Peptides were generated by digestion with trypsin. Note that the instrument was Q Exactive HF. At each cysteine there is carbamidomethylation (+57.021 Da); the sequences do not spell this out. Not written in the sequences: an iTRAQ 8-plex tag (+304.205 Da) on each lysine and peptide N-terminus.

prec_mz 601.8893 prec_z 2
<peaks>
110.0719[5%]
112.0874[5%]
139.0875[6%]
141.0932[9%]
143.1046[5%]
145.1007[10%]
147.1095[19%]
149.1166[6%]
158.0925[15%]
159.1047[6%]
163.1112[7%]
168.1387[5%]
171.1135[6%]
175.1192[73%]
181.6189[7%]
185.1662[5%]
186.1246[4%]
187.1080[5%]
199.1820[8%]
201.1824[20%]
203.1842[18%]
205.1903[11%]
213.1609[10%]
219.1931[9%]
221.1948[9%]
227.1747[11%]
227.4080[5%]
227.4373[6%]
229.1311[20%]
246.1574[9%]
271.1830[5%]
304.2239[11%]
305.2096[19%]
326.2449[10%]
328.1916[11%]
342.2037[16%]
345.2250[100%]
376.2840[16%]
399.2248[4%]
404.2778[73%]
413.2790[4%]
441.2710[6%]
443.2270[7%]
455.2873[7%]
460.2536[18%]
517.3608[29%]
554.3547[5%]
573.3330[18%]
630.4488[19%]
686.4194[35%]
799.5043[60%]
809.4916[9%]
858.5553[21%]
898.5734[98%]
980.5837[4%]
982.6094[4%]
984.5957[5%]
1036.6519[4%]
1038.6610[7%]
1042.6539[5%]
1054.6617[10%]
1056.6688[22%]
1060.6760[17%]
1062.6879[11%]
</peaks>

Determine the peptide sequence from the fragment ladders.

The precursor ion at m/z 601.8893 carries charge 2+, so its neutral mass is 1201.764 Da.

The y series goes from the C-terminus, and its starting value is water plus a proton (19.018):
y1 175.1192: +156.1014 = R
y2 246.1574: +71.0382 = A
y3 345.2250: +99.0676 = V
y4 460.2536: +115.0286 = D
y5 573.3330: +113.0794 = L/I
y6 686.4194: +113.0864 = L/I
y7 799.5043: +113.0849 = L/I
Mass difference, last y ion to MH+: 403.27 = V with the terminal +304.21

b ladder, starting at 1.007 for a proton, read from the N-terminus:
b1 404.2778: +403.2705 = V with the terminal +304.21
b2 517.3608: +113.0830 = L/I
b3 630.4488: +113.0880 = L/I
b5 858.5553: +228.1065 = maybe D + L/I, or E + V, or M + P; order not shown
Final b -> MH+ less water: 326.21 = unidentified residues

With a calculated mass of 1201.770 Da, VILLDVAR is the matched peptide. The ladders do not distinguish L from I.

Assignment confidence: near certain
Ions assigned:
112.0874,immonium R-17
158.0925,y1-17
171.1135,VA internal
175.1192,y1
199.1820,IL-28 internal
227.1747,IL internal
229.1311,y2-17
246.1574,y2
328.1916,y3-17
342.2037,LLD internal
345.2250,y3
376.2840,a1
399.2248,LDVA internal
404.2778,b1
441.2710,LLDV internal
443.2270,y4-17
455.2873,ILLD internal
460.2536,y4
517.3608,b2
573.3330,y5
630.4488,b3
686.4194,y6
799.5043,y7
858.5553,b5